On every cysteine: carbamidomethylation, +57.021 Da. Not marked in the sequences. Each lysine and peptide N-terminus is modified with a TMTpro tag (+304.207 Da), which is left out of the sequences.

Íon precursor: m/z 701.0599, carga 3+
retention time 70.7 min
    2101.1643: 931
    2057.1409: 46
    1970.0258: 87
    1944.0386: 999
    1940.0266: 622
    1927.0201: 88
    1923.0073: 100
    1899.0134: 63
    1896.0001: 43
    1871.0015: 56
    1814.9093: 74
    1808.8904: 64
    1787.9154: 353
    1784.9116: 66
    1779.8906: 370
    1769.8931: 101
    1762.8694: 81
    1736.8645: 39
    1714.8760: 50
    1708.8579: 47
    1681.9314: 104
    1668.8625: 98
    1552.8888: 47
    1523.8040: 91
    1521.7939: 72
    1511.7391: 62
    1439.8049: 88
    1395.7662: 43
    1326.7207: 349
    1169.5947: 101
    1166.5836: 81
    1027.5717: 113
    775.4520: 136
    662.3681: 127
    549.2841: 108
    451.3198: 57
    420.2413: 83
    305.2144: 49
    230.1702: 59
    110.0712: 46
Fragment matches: 451.3198 y1 +K, 1027.5717 y6, 1326.7207 y9 +PTT, 1439.8049 y10 +L, 1552.8888 y11 +I, 1681.9314 y12 +E, 420.2413 b1 +D, 549.2841 b2 +E, 662.3681 b3 +I, 775.4520 b4 +L, 2101.1643 precursor, 305.2144 cleaved tag
Interpretation: DEILPTTPISEQK with a sodium ion in place of a proton (+21.982 Da) (unlocalised)
Match confidence: highly likely, 90%
Next best: none in contention
Neutral mass: 2100.158 Da

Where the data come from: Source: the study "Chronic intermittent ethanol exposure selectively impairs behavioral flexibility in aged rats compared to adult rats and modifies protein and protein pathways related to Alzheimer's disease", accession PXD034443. The sample material stems from Rattus norvegicus. Sample conditions: material: hippocampus; time: aged (70 weeks old at start); tmt mix: ethanol gavage and water gavage rats; fraction: 21. Proteins were proteolysed with trypsin. Instrument | Q Exactive HF.